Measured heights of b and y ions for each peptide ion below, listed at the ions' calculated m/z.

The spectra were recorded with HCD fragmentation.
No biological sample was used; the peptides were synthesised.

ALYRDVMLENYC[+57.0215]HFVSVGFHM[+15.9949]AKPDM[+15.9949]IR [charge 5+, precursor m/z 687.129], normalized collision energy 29
(849.4287, 999) b7
(718.3882, 940) b6
(647.3181, 394) y5
(862.7291, 360) b21^3
(824.0416, 340) y20^3
(760.8710, 299) y13^2
(781.0273, 273) y19^3
(861.7362, 268) y21^3
(619.3198, 256) b5
(185.1284, 243) b2
(667.8209, 243) y11^2
(565.7759, 204) y9^2
(962.5128, 194) b8
(175.1190, 182) y1
(635.3151, 167) y16^3
(810.4053, 160) y14^2
(639.3101, 150) y10^2
(497.2464, 127) y8^2
(846.4502, 127) y7
(717.3550, 123) y12^2
(883.9395, 121) y15^2
(1091.5554, 116) b9
(425.2180, 99) b7^2
(993.4856, 89) y8
(359.6978, 87) b6^2
(952.4689, 81) y16^2
(1032.4843, 77) y17^2
(833.3793, 69) b13^2
(324.1627, 66) y5^2
(435.2384, 55) y3
(445.5497, 48) y11^3
(481.7600, 47) b8^2
(288.2030, 35) y2

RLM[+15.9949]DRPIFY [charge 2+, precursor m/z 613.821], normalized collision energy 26
(695.3875, 999) y5
(329.1496, 368) y2
(523.2842, 368) b8^2
(539.2864, 235) y4
(688.3559, 210) b5
(344.6816, 142) b5^2
(182.0812, 137) y1
(449.7500, 105) b7^2
(1070.5339, 80) y8
(417.2278, 45) b3

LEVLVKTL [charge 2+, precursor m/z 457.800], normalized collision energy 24
(243.1339, 999) b2
(672.4655, 508) y6
(573.3970, 229) y5
(342.2024, 211) b3
(460.3130, 185) y4
(361.2445, 170) y3
(801.5081, 79) y7
(233.1496, 74) y2
(336.7364, 73) y6^2
(455.2864, 55) b4
(783.4974, 40) b7
(132.1019, 37) y1
(554.3548, 33) b5
(392.2524, 17) b7^2
(401.2577, 13) y7^2
(287.2021, 9) y5^2
(682.4498, 8) b6
(341.7285, 2) b6^2

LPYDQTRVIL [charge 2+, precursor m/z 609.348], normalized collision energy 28
(552.8060, 999) y9^2
(1007.5520, 427) y8
(487.2587, 332) b8^2
(844.4887, 268) y7
(543.8007, 219) b9^2
(1104.6047, 153) y9
(211.1441, 115) b2
(729.4617, 107) y6
(973.5101, 99) b8
(601.4032, 63) y5
(437.7245, 46) b7^2
(245.1860, 45) y2
(489.2344, 33) b4
(500.3555, 28) y4
(132.1019, 25) y1
(374.2074, 24) b3
(1086.5942, 21) b9
(874.4418, 19) b7
(617.2930, 12) b5
(504.2797, 12) y8^2
(718.3406, 5) b6

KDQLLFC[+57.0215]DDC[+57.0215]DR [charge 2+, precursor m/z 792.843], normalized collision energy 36
(987.3295, 999) y7
(1100.4136, 869) y8
(450.1765, 519) y3
(565.2035, 447) y4
(840.2611, 439) y6
(175.1190, 434) y1
(1213.4977, 305) y9
(244.1292, 212) b2
(680.2304, 156) y5
(1456.5831, 154) y11
(372.1878, 147) b3
(1341.5562, 142) y10
(485.2718, 130) b4
(598.3559, 90) b5
(290.1459, 23) y2

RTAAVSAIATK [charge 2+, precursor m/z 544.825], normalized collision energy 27
(248.1605, 999) y2
(841.4890, 704) b9
(319.1976, 647) y3
(147.1128, 565) y1
(385.7296, 510) b8^2
(770.4519, 480) b8
(657.3679, 475) b7
(942.5367, 354) b10
(421.2481, 331) b9^2
(329.1876, 228) b7^2
(329.1932, 228) b3
(471.7720, 183) b10^2
(499.2987, 88) b5
(432.2816, 82) y4
(586.3307, 68) b6
(932.5411, 66) y10
(590.3508, 56) y6
(503.3188, 34) y5
(831.4935, 21) y9
(400.2303, 19) b4
(293.6690, 11) b6^2

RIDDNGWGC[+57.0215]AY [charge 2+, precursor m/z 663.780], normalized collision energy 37
(182.0812, 999) y1
(671.3107, 832) b6
(500.2463, 587) b4
(914.4115, 474) b8
(253.1183, 306) y2
(857.3900, 264) b7
(385.2194, 231) b3
(614.2892, 159) b5
(1074.4421, 141) b9
(270.1924, 67) b2
(457.7094, 64) b8^2
(1145.4792, 40) b10
(413.1489, 35) y3
(336.1590, 32) b6^2

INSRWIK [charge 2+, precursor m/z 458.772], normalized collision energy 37
(803.4523, 999) y6
(471.2674, 383) b4
(689.4093, 337) y5
(657.3467, 320) b5
(147.1128, 302) y1
(402.2298, 101) y6^2
(770.4308, 99) b6
(228.1343, 62) b2
(260.1969, 51) y2
(602.3773, 47) y4
(446.2762, 47) y3
(345.2083, 12) y5^2

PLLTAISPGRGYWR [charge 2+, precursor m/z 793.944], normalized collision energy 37
(211.1441, 999) b2
(175.1190, 611) y1
(324.2282, 303) b3
(496.3130, 194) b5
(688.8753, 165) y12^2
(1263.6593, 136) y11
(891.4584, 118) y7
(1162.6116, 117) y10
(745.4174, 92) y13^2
(581.2831, 81) y4
(425.2758, 80) b4
(632.3333, 76) y11^2
(1091.5745, 71) y9
(581.8094, 70) y10^2
(978.4904, 59) y8
(1376.7433, 57) y12

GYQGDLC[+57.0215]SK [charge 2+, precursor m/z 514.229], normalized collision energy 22
(679.3079, 999) y6
(404.1869, 846) y7^2
(807.3665, 469) y7
(221.0921, 317) b2
(349.1506, 259) b3
(622.2865, 129) y5
(394.1755, 103) y3
(147.1128, 99) y1
(485.7186, 93) y8^2
(406.1721, 57) b4
(234.1448, 56) y2

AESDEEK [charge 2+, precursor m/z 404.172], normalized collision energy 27
(607.2570, 999) y5
(201.0870, 293) b2
(736.2996, 182) y6
(147.1128, 104) y1
(276.1554, 103) y2
(405.1980, 77) y3
(520.2249, 55) y4
(288.1190, 7) b3

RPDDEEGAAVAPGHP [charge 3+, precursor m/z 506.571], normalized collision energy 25
(478.2408, 999) y5
(407.2037, 955) y4
(941.3959, 738) b9
(870.3588, 575) b8
(435.6830, 559) b8^2
(471.2016, 548) b9^2
(577.3093, 491) y6
(799.3217, 411) b7
(648.3464, 280) y7
(400.1645, 221) b7^2
(520.7358, 170) b10^2
(204.1055, 126) y4^2
(742.3002, 99) b6
(613.2576, 95) b5
(239.6241, 83) y5^2
(289.1583, 82) y6^2
(371.6537, 68) b6^2
(1040.4644, 63) b10
(310.1510, 57) y3
(253.1295, 55) y2
(324.6768, 54) y7^2
(484.2150, 41) b4
(556.2543, 40) b11^2
(776.4050, 40) y9
(116.0706, 36) y1
(719.3835, 22) y8
(254.1611, 20) b2
(369.1881, 16) b3
(1111.5015, 15) b11
(360.1954, 11) y8^2
(307.1324, 9) b5^2

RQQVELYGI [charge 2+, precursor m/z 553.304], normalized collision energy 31
(754.4206, 999) b6
(641.3365, 747) b5
(917.4839, 629) b7
(189.1234, 461) y2
(974.5054, 354) b8
(132.1019, 227) y1
(352.1867, 122) y3
(512.2939, 115) b4
(321.1719, 78) b5^2
(413.2256, 64) b3
(377.7140, 21) b6^2
(256.6506, 20) b4^2
(285.1670, 12) b2
(487.7563, 11) b8^2
(465.2708, 10) y4